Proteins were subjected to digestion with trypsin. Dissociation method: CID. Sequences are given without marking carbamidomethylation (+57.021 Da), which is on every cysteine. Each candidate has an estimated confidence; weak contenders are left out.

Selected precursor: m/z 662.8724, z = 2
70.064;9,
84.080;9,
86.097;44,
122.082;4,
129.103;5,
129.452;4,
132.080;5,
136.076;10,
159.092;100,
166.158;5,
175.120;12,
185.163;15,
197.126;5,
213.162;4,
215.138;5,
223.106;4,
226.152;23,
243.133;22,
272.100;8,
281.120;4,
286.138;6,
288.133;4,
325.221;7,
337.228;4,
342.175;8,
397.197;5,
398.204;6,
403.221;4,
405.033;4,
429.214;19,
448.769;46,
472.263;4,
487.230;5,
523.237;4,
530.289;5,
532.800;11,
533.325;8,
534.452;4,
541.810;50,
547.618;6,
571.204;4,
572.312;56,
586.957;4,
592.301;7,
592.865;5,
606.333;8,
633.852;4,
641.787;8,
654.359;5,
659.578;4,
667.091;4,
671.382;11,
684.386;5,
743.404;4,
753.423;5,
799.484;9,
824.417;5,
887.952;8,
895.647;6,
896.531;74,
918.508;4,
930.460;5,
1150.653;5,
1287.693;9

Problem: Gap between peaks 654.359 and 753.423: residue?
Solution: The two peaks differ by 99.064; this matches valine (V), residue mass 99.068.

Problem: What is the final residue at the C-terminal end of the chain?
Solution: Arginine (R)

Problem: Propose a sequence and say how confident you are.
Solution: LEWPKVPSNVR
Match confidence: firm, 99%

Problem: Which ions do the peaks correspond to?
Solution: 70.064 (immonium P) | 84.080 (immonium K-17) | 86.097 (immonium L/I) | 159.092 (immonium W) | 175.120 (y1) | 215.138 (a2) | 243.133 (b2) | 325.221 (int PKV) | 398.204 (int VPSN) | 429.214 (b3) | 448.769 (y8^2) | 532.800 (y9-18^2) | 541.810 (y9^2) | 572.312 (y5) | 606.333 (y10^2) | 654.359 (b5) | 671.382 (y6) | 753.423 (b6) | 799.484 (y7) | 896.531 (y8)

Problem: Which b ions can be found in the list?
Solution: b2, b3, b5 and b6.

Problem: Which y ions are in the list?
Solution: y1, y5, y6, y7, y8, y9 and y10.

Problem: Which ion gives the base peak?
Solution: The ion observed at m/z 159.092 is immonium W. It represents the immonium ion of tryptophan.